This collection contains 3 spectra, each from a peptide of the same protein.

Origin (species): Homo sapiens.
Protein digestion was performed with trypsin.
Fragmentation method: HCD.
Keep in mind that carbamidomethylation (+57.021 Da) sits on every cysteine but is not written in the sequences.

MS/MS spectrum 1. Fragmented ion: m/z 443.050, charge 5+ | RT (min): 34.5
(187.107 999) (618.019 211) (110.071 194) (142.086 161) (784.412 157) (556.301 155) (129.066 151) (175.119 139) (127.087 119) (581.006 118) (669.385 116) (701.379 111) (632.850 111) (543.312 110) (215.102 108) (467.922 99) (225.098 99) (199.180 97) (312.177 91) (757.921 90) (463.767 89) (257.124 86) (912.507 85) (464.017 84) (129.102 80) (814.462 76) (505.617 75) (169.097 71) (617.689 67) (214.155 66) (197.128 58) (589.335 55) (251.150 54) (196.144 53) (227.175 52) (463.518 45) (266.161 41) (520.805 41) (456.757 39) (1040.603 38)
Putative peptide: DVGAQILLHSHKKDILMHR (confidence 0.99)
Annotation:
  110.07 Imm-H
  129.07 internal GA
  175.12 y1
  187.11 a2
  199.18 internal IL-CO
  215.10 b2
  225.10 internal HS
  227.18 internal IL
  251.15 internal LH
  257.12 internal GAQ
  266.16 internal HK
  312.18 y2
  456.76 y7++
  467.92 y11+++
  505.62 y12+++
  520.81 y8++
  543.31 y13+++
  556.30 y4
  581.01 y14+++
  589.34 y9++
  632.85 y10++
  669.39 y5
  701.38 y11++
  757.92 y12++
  784.41 y6
  814.46 y13++
  912.51 y7
  1040.60 y8

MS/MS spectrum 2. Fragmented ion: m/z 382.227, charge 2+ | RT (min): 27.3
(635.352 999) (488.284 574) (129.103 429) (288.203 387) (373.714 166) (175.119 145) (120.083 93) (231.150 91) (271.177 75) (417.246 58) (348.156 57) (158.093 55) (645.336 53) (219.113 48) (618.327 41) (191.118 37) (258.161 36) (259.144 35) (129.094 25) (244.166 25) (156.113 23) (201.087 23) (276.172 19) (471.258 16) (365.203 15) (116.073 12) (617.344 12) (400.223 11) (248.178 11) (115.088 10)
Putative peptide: KFAELR (confidence 0.99)
Annotation:
  120.08 Imm-F
  158.09 y1-NH3
  175.12 y1
  191.12 internal FA-CO
  201.09 internal AE
  219.11 internal FA
  248.18 a2
  258.16 b2-H2O
  259.14 b2-NH3
  271.18 y2-NH3
  276.17 b2
  288.20 y2
  348.16 internal FAE
  373.71 precursor-NH3++
  400.22 y3-NH3
  417.25 y3
  471.26 y4-NH3
  488.28 y4
  617.34 y5-H2O
  618.33 y5-NH3
  635.35 y5

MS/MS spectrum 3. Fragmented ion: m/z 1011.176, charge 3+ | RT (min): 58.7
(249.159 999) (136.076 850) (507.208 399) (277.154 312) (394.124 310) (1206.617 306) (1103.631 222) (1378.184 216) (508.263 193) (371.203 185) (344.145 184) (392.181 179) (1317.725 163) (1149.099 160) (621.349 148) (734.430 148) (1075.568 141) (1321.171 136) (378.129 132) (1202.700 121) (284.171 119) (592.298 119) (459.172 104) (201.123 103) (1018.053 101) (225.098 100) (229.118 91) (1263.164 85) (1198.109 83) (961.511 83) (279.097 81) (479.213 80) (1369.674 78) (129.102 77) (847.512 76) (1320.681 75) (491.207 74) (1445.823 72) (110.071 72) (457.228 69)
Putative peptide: LYDDIDFDIEEFAKDVGAQILLHSHK (confidence 0.99)
Annotation:
  110.07 Imm-H
  129.10 y1-H2O
  136.08 Imm-Y
  201.12 internal DI-CO
  225.10 internal HS
  229.12 internal DI
  249.16 a2
  277.15 b2
  279.10 internal YD
  284.17 y2
  344.15 internal DDI
  371.20 y3
  378.13 internal DFD
  392.18 b3
  394.12 internal YDD
  459.17 internal DDID
  479.21 a4
  507.21 b4
  508.26 y4
  621.35 y5
  734.43 y6
  847.51 y7
  961.51 y17++
  1018.05 y18++
  1075.57 y19++
  1103.63 y10
  1149.10 y20++
  1198.11 y21-NH3++
  1202.70 y11
  1206.62 y21++
  1263.16 y22++
  1317.73 y12
  1369.67 y24-NH3++
  1378.18 y24++
  1445.82 y13

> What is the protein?
Cytosolic non-specific dipeptidase (CNDP2, Q96KP4).

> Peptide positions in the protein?
LYDDIDFDIEEFAKDVGAQILLHSHK (276-301), DVGAQILLHSHKKDILMHR (290-308), KFAELR (364-369).

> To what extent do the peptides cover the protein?
39 of 475 residues; coverage 8%.